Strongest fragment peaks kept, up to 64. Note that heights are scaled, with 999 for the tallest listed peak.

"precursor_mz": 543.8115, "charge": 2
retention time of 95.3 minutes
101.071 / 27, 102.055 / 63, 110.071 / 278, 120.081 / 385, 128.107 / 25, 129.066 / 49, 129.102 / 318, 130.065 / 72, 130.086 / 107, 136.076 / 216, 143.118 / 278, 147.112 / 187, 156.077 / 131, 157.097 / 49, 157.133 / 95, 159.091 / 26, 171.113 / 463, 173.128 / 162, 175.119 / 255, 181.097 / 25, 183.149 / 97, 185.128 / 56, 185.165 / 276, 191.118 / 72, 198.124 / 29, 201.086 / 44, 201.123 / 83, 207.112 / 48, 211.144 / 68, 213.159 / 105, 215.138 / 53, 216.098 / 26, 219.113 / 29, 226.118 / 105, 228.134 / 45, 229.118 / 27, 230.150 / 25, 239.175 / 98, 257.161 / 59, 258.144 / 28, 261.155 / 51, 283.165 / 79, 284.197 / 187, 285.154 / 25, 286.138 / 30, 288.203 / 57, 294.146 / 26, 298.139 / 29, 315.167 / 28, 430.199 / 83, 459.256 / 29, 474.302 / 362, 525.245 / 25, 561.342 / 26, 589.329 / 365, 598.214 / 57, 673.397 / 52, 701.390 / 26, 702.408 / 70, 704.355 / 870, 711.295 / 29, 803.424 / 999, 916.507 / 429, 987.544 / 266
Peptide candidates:
* VAIVDDSLVR (confidence 0.99)
Mods: none | Mass error: +0.3 ppm | Share of listed intensity explained: 60% | Bond coverage: 7 of 9 | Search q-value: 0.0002 | Order not shown by the fragments: S7-V9
Identified fragments: 175.119 [y1+], 474.302 [y4+], 589.329 [y5+], 704.355 [y6+], 803.424 [y7+], 916.507 [y8+], 987.544 [y9+], 171.113 [b2+], 284.197 [b3+], 257.161 [y2-NH3+], 143.118 [a2+], 157.133 [int AI-CO], 173.128 [int SL-CO], 185.128 [int AI], 185.165 [int IV-CO], 201.123 [int SL], 213.159 [int IV]

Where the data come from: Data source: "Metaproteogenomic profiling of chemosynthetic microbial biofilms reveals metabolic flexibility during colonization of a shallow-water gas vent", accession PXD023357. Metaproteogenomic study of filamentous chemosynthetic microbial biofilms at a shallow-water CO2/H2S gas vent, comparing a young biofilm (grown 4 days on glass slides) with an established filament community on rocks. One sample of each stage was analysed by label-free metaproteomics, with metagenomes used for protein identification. Sample details: organism: microbial mat metagenome (Epsilon- and Gammaproteobacteria); material: filamentous microbial biofilm; setting: shallow-water marine gas vent, about 3 m depth; extract: total protein, Laemmli buffer and urea, in-gel trypsin digest; method: label-free nanoLC-MS/MS, C18, Q Exactive HF, data-dependent acquisition. The digesting enzyme was trypsin.